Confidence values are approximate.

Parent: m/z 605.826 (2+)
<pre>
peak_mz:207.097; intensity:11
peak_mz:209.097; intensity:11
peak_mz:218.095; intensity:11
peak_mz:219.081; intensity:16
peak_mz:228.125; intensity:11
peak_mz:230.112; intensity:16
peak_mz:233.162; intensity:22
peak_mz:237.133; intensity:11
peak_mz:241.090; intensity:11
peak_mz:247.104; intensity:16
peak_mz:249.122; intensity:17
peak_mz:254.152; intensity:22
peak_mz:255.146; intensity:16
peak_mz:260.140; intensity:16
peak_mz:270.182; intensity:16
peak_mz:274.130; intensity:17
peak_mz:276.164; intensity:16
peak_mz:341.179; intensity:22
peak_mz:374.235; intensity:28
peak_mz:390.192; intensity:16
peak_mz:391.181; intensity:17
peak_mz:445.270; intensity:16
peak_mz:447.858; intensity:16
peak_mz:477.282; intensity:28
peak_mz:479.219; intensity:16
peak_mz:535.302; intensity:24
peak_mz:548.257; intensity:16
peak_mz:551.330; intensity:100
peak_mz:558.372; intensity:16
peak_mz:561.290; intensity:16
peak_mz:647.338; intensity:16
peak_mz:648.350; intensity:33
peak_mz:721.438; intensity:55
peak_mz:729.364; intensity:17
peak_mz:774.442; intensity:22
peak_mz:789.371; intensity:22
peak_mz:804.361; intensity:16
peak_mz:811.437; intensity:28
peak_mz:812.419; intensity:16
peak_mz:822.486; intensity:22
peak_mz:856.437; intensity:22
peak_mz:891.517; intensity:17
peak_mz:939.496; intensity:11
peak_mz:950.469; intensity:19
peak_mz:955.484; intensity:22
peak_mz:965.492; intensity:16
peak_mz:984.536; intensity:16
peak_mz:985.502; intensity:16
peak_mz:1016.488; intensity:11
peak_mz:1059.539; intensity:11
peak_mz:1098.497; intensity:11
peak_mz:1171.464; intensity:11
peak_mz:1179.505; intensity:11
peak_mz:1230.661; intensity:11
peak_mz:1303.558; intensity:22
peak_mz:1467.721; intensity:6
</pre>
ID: AALSM[Oxidation]YIAQVK (fairly high, 90%)
Molecular formula: C54H91N13O16S | Bond coverage: 6 of 10 | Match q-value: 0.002 | Precursor neutral mass: 1209.637 Da
Fragment ions: y3+ (374.24), y4+ (445.27), y5+ (558.37), y6+ (721.44), y8+ (955.48), b9+ (965.49)

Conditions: Species: Oncorhynchus mykiss. Proteins were cut into peptides with trypsin. Instrument for these spectra: TripleTOF 5600.